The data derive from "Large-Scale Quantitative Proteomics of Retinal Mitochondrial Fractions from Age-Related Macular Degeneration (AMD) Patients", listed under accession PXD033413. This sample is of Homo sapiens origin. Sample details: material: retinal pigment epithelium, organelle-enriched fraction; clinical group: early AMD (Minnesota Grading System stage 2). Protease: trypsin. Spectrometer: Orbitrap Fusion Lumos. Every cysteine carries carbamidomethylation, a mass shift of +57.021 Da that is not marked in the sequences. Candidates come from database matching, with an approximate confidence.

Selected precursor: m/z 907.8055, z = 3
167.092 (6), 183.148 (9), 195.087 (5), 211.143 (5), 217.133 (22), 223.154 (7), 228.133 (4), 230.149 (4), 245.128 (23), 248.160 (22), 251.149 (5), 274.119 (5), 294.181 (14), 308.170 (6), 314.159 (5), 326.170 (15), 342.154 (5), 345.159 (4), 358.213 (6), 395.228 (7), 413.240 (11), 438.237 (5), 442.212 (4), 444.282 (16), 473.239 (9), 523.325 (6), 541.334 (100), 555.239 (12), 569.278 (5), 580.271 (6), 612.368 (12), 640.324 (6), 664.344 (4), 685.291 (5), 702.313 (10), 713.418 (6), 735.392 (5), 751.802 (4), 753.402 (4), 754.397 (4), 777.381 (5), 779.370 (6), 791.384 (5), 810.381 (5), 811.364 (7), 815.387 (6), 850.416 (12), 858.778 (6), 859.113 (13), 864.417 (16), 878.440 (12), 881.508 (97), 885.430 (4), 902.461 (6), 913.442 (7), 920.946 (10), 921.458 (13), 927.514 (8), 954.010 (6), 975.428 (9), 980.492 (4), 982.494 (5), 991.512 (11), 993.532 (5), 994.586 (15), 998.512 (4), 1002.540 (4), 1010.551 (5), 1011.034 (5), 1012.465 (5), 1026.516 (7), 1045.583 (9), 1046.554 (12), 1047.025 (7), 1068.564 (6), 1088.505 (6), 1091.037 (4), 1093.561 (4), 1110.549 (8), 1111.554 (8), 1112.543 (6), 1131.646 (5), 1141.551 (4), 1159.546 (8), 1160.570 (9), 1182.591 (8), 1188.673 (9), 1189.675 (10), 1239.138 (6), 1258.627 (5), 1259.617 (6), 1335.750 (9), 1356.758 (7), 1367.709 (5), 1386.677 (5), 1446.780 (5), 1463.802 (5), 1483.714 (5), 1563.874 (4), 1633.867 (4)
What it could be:
* FPLDNDLCIAVQFGHLPATAPPVTK (secure, 98%)
PTMs: only the fixed ones
Formula: C125H193N31O35S
Calculated mass: 2720.3996 Da
Precursor mass error: -1.8 ppm
Explained intensity: 69%
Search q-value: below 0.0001
Protein match: Secreted frizzled-related protein 5 (SFRP5, Q5T4F7)
Location: 155-179
Species: Homo sapiens
Precursor neutral mass: 2720.395 Da
Order not shown by the fragments: N5-D6, P17-A18, P22-V23, T24-K25
Peaks accounted for:
  167.09 internal GH-CO
  183.15 internal PL-CO
  195.09 internal GH
  211.14 internal PL
  217.13 a2
  223.15 internal HL-CO
  228.13 internal VQ
  230.15 y2-H2O
  245.13 b2
  248.16 y2
  251.15 internal HL
  274.12 internal LC
  294.18 internal PPV
  308.17 internal GHL
  326.17 internal PLD
  342.15 internal FGH
  345.16 internal CIA
  358.21 b3
  395.23 internal PPVT
  438.24 internal PATAP
  444.28 y4
  473.24 b4
  523.33 y5-H2O
  541.33 y5
  555.24 internal PLDND
  569.28 b5-H2O
  612.37 y6
  685.29 b6-NH3
  702.31 b6
  713.42 y7
  815.39 b7
  858.78 y24^3+
  859.11 y24^3+ isotope
  864.42 b15^2+
  881.51 y9
  920.95 b16^2+
  954.01 y18^2+
  975.43 b8
  994.59 y10
  1010.55 y19^2+
  1047.03 b19-NH3^2+
  1088.51 b9
  1091.04 b20^2+
  1131.65 y11
  1141.55 b10-H2O
  1159.55 b10
  1182.59 y22^2+
  1188.67 y12
  1189.68 y12 isotope
  1239.14 y23^2+
  1258.63 b11
  1335.75 y13
  1386.68 b12
  1446.78 y14-NH3
  1463.80 y14